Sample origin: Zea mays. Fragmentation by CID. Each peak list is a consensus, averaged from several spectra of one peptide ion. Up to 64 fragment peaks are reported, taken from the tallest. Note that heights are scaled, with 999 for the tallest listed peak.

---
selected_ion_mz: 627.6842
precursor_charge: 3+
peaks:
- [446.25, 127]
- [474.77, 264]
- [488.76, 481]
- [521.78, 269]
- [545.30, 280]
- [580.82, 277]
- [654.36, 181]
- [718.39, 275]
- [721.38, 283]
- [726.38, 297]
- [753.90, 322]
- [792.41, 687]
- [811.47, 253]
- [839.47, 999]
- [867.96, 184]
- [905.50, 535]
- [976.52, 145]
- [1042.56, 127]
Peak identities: [(446.25, "y4"), (488.76, "b8++"), (521.78, "y9++"), (545.30, "b9++"), (580.82, "b10++"), (654.36, "b11++"), (718.39, "b12++"), (721.38, "y6"), (726.38, "b6"), (753.90, "b13++"), (792.41, "y7"), (811.47, "a7"), (839.47, "b7"), (867.96, "b15++"), (905.50, "y8"), (976.52, "b8"), (1042.56, "y9")]
Ranking: {"FDRPPLLHLAFQALDK": "99%"}
Molecular formula: C89H137N23O22
Matched intensity: 96%
Bonds covered: 9 of 15
Order not fixed by the main ion series: F1-L6, L14-D15